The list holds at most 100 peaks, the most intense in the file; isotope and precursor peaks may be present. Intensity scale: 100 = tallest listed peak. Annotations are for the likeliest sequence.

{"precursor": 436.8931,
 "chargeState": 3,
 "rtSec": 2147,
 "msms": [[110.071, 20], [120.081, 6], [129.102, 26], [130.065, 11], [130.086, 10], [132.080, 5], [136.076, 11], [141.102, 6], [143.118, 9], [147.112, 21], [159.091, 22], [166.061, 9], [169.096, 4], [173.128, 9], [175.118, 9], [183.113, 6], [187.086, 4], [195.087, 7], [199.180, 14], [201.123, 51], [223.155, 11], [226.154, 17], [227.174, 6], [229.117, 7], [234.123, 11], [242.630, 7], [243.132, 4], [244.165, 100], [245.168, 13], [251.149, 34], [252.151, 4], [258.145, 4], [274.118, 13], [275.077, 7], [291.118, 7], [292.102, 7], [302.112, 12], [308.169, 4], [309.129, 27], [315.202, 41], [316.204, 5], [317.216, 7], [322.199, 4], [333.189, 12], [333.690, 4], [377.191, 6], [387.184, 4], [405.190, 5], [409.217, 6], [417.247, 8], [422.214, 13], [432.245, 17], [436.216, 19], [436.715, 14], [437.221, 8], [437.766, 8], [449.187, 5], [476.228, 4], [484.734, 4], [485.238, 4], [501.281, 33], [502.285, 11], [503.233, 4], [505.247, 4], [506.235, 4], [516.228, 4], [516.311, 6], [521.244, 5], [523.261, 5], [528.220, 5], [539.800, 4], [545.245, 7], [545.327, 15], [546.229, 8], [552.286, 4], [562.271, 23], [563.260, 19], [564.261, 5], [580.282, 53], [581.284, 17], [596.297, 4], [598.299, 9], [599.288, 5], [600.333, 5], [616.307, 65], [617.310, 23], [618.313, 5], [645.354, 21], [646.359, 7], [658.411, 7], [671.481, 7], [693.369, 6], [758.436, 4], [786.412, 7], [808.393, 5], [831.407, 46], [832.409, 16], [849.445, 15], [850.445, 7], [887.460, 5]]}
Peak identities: 244.165 -> y2, 616.307 -> y5, 580.282 -> b6, 201.123 -> internal ID-CO, 315.202 -> y3, 251.149 -> internal HI, 501.281 -> y4, 309.129 -> b3, 129.102 -> y1-H2O, 617.310 -> y5 13C, 562.271 -> b6-H2O, 159.091 -> imm W, 147.112 -> y1, 110.071 -> imm H, 563.260 -> b6-NH3, 226.154 -> y2-H2O, 581.284 -> b6 13C, 274.118 -> internal DW-CO, 422.214 -> b4, 245.168 -> y2 13C, 302.112 -> internal DW, 502.285 -> y4 13C, 223.155 -> internal HI-CO, 130.086 -> y1-NH3, 598.299 -> y5-H2O, 229.117 -> internal ID, 291.118 -> b3-H2O, 242.630 -> y4-NH3^2, 292.102 -> b3-NH3, 195.087 -> internal GH, 786.412 -> y7, 693.369 -> b7, 141.102 -> internal AP-CO, 409.217 -> internal GHIT, 523.261 -> b5, 316.204 -> y3 13C, 808.393 -> b8, 564.261 -> b6-NH3 13C, 887.460 -> y8, 618.313 -> y5 13C2, 405.190 -> b4-NH3, 169.096 -> internal AP, 506.235 -> b5-NH3, 387.184 -> internal TGID, 552.286 -> a6, 505.247 -> b5-H2O, 243.132 -> y4-NH3^2 13C, 308.169 -> internal GHI, 252.151 -> internal HI 13C
Sequence: NGHITGIDWAPK
Probability: 99%
Mods: none; Chemical formula: C59H89N17O17; Calculated monoisotopic mass: 1307.6622 Da; Bond coverage: 9 of 11; Protein match: Actin-related protein 2/3 complex subunit 1A (ARPC1A, Q92747); Residues: 52-63; Taxon: Homo sapiens; Order taken from the database: N1-H3

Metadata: The sample was obtained from Homo sapiens. Precursors were fragmented using HCD.